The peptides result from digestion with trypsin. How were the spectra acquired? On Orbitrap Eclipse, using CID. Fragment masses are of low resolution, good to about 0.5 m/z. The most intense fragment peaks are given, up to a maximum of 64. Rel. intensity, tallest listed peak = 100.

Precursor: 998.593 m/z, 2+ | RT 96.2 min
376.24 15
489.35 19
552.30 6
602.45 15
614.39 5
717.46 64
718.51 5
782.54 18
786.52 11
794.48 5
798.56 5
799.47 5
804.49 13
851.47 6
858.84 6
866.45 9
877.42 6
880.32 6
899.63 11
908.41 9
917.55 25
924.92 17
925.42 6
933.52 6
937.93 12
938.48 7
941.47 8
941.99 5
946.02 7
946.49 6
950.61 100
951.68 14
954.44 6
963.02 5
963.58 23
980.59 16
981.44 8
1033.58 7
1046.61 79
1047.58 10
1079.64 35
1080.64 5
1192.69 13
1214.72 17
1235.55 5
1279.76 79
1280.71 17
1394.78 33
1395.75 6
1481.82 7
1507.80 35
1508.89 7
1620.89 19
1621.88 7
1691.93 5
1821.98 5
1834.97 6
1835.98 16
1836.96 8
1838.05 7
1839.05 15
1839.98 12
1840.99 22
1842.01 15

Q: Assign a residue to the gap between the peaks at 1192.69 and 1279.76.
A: The step is 87.07; serine (S) has residue mass 87.03 and matches it.

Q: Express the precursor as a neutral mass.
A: The m/z less the proton mass (1.00728), all multiplied by 2, is 1995.171 Da.

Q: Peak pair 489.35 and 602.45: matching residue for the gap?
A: Taking the difference yields 113.10, in agreement with leucine or isoleucine (L/I), residue mass 113.08.

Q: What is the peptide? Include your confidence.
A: (tmtpro)-AILDSLEPAPAVLLNR, probability 0.99

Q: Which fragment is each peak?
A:
m/z 376.24: b1
m/z 489.35: b2
m/z 602.45: b3
m/z 614.39: y5
m/z 717.46: b4
m/z 718.51: b4 isotope
m/z 782.54: y7
m/z 786.52: b5-H2O
m/z 804.49: b5
m/z 899.63: b6-H2O
m/z 917.55: b6
m/z 933.52: y9-NH3
m/z 950.61: y9
m/z 951.68: y9 isotope
m/z 1046.61: b7
m/z 1047.58: b7 isotope
m/z 1079.64: y10
m/z 1080.64: y10 isotope
m/z 1192.69: y11
m/z 1214.72: b9
m/z 1279.76: y12
m/z 1280.71: y12 isotope
m/z 1394.78: y13
m/z 1395.75: y13 isotope
m/z 1481.82: b12
m/z 1507.80: y14
m/z 1508.89: y14 isotope
m/z 1620.89: y15
m/z 1621.88: y15 isotope
m/z 1821.98: b15

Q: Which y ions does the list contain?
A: y5, y7, y9, y10, y11, y12, y13, y14 and y15.

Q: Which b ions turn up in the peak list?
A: b1, b2, b3, b4, b5, b6, b7, b9, b12 and b15.

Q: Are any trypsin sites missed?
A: No, none.